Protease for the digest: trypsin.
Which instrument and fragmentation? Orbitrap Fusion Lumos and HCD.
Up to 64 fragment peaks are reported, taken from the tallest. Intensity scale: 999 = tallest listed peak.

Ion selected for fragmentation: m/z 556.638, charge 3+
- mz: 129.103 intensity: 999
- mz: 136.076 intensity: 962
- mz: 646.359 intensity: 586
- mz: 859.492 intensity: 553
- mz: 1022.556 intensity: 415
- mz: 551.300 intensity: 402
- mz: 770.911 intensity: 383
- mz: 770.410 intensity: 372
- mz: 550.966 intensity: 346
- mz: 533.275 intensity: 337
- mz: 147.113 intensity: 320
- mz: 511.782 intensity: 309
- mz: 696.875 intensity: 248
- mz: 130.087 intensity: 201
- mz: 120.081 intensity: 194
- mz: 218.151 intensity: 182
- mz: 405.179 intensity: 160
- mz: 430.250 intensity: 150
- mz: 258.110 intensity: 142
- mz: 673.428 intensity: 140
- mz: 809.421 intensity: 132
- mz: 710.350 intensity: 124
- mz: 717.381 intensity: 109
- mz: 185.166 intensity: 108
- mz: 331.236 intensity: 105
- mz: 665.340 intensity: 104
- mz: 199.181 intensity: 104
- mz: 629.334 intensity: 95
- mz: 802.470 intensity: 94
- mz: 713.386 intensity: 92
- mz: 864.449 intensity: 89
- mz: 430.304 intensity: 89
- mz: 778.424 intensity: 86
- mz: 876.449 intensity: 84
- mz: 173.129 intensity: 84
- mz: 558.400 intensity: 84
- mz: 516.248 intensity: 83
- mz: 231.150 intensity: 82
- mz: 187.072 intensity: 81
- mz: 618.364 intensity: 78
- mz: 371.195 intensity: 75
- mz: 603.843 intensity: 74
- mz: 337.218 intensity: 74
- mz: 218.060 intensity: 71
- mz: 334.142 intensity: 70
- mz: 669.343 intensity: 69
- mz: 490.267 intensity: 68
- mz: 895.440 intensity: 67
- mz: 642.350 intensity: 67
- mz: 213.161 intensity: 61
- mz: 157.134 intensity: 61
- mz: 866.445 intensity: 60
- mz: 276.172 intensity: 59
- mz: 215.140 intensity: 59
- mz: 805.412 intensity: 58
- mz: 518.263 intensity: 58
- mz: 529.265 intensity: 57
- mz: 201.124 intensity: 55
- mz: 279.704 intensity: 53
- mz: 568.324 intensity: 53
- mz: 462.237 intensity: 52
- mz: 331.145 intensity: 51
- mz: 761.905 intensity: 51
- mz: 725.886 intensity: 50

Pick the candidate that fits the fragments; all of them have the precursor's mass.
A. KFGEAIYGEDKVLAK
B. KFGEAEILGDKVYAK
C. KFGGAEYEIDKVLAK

KFGEAIYGEDKVLAK, listed as A. Ion matches (b and y): 25 for A, 10 for B and 13 for C.

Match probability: 99%
Peaks accounted for: 129.103 (y1-H2O), 136.076 (immonium Y), 646.359 (b6), 859.492 (y8), 1022.556 (y9), 551.300 (precursor-NH3(3+) isotope), 770.911 (y14(2+) isotope), 770.410 (y14(2+)), 550.966 (precursor-NH3(3+)), 533.275 (b5), 147.113 (y1), 511.782 (y9(2+)), 696.875 (y13(2+)), 130.087 (y1-NH3), 120.081 (immonium F), 218.151 (y2), 405.179 (FGEA internal), 430.250 (y8(2+)), 258.110 (GEA internal), 673.428 (y6), 809.421 (b7), 185.166 (VL-CO internal), 331.236 (y3), 629.334 (b6-NH3), 802.470 (y7), 430.304 (y4), 558.400 (y5), 516.248 (b5-NH3), 187.072 (GE internal), 618.364 (a6), 371.195 (GEAI internal), 603.843 (y11(2+)), 337.218 (y6(2+)), 334.142 (FGE internal), 669.343 (b12(2+)), 213.161 (VL internal), 866.445 (b8), 276.172 (b2), 201.124 (y2-NH3), 279.704 (y5(2+)), 568.324 (y10(2+)), 462.237 (b4), 725.886 (b13(2+))